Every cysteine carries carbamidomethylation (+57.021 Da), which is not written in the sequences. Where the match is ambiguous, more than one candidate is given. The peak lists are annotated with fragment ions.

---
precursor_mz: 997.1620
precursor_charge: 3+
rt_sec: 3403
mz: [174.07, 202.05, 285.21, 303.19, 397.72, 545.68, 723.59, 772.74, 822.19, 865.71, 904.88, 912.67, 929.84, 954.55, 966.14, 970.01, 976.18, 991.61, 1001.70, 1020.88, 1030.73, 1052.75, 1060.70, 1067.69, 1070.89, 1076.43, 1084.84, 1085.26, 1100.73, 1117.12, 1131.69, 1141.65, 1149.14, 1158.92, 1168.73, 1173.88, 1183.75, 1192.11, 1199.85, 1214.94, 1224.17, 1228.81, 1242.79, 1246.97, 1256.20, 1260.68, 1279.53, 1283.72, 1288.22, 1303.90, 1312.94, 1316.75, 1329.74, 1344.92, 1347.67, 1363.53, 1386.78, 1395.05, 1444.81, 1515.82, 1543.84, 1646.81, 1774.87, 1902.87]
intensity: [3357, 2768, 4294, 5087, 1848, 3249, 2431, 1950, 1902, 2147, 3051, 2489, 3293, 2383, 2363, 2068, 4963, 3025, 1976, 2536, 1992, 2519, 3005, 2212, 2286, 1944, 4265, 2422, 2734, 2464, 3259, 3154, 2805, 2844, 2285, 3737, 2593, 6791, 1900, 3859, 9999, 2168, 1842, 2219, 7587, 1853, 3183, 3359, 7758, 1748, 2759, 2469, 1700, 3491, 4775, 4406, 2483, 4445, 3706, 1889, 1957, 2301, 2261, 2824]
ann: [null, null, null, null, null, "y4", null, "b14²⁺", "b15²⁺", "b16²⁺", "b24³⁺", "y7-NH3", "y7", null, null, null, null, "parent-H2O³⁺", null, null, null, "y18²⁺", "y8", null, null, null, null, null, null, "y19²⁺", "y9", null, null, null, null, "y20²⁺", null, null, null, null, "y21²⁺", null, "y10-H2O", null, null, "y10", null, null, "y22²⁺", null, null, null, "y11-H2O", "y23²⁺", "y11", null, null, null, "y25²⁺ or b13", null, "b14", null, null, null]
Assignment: TVTIKTIETRDGEVVSEAMQQQHEM(ox)L [high, 95%]
Calculated mass: 2988.4532 Da | Error: +3.7 ppm | Matched intensity: 37% | Bonds covered: 14 of 25 | Protein's organism: Pogona vitticeps

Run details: The sample was obtained from Pogona vitticeps. Proteins were proteolysed with trypsin. MS/MS acquired on Orbitrap Fusion Lumos. Fragment m/z values are accurate only to about 0.5.